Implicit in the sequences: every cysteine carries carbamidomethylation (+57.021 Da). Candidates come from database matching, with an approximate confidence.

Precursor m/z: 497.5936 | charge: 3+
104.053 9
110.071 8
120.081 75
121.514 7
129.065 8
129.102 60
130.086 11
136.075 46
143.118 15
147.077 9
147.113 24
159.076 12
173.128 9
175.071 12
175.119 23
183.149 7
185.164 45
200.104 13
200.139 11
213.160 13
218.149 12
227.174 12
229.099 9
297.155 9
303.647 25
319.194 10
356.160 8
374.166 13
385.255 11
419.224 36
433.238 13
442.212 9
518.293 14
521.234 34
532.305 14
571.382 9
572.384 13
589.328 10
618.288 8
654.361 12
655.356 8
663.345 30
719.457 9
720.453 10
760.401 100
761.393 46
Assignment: SSAQFPLPMVNTAK (prob. 99%)
Peak assignments: immonium M 104.053, immonium F 120.081, y1-H2O 129.102, y1-NH3 130.086, a2 147.077, y1 147.113, int SA 159.076, b2 175.071, int AQ 200.104, y2-H2O 200.139, y2 218.149, int PM 229.099, y3 319.194, b4-H2O 356.160, b4 374.166, y4 433.238, int PMVN 442.212, b5 521.234, y5 532.305, b6 618.288, y6 663.345, y7 760.401

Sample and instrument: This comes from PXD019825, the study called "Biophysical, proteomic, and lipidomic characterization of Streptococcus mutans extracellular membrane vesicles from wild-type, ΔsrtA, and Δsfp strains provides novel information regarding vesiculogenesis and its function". This sample is of Streptococcus mutans serotype C origin. The peptides come from proteins digested with trypsin. Acquisition was done on Q Exactive HF.